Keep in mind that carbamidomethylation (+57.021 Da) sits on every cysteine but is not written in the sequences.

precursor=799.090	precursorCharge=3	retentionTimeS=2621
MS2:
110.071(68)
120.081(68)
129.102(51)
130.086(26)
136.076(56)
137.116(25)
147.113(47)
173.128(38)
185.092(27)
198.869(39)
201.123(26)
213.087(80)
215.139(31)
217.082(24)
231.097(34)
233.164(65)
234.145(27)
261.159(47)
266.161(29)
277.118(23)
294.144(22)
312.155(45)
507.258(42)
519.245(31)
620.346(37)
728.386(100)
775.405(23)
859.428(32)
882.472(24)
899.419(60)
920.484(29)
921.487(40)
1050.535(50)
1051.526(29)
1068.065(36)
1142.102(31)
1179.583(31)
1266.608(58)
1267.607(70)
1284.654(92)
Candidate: IFEELTLHKPTQVMPCRAPK
Certainty: 90%
Modifications: only the fixed ones | Calculated mass: 2394.2552 Da | Share of listed intensity explained: 46% | Source protein: Kelch-like ECH-associated protein 1 (KEAP1, Q14145) | Protein positions: 304-323 | Protein's organism: Homo sapiens | Observed mass: 2394.248 Da
Explained peaks: Imm-H at 110.071, Imm-F at 120.081, y1-H2O at 129.102, y1-NH3 at 130.086, y1 at 147.113, int. LT at 215.139, a2 at 233.164, b2 at 261.159, int. HK at 266.161, int. FE at 277.118, b4 at 519.245, y6 at 728.386, y13^2 at 775.405, y7 at 859.428, y15^2 at 882.472, y18^2 at 1068.065, y11 at 1284.654

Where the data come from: Sample from Homo sapiens. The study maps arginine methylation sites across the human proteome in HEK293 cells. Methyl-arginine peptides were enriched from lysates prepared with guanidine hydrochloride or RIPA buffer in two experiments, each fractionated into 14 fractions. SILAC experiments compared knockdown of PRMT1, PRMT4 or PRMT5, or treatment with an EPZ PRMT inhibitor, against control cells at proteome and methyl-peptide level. Digested with trypsin. Tandem mass spectra were obtained by HCD.